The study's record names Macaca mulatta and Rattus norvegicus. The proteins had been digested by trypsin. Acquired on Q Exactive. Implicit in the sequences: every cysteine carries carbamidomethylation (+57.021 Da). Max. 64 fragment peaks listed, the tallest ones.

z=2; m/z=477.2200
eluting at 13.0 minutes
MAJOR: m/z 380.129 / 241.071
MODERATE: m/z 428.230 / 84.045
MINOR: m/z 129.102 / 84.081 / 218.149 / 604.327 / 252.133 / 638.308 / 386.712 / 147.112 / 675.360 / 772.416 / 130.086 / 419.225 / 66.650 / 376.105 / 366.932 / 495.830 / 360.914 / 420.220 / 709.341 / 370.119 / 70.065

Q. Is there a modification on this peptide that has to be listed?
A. Yes. Present: phosphorylation on T1.

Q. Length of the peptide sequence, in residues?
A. The peptide is 8 residues long.

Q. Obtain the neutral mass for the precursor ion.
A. 952.425 Da. Working: subtract the proton mass 1.00728 from the m/z, then multiply by 2.

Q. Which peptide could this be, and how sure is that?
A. T[Phospho]PAKEEAK
Confidence: very high, 99%

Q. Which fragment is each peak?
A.
70.065	immonium P
84.045	immonium E-H2O
84.081	immonium K-NH3
129.102	y1-H2O
130.086	y1-NH3
147.112	y1
218.149	y2
252.133	b3-H3PO4
386.712	y7 2+
428.230	p-H3PO4 2+
604.327	y5
638.308	b6-H3PO4
675.360	y6
709.341	b7-H3PO4
772.416	y7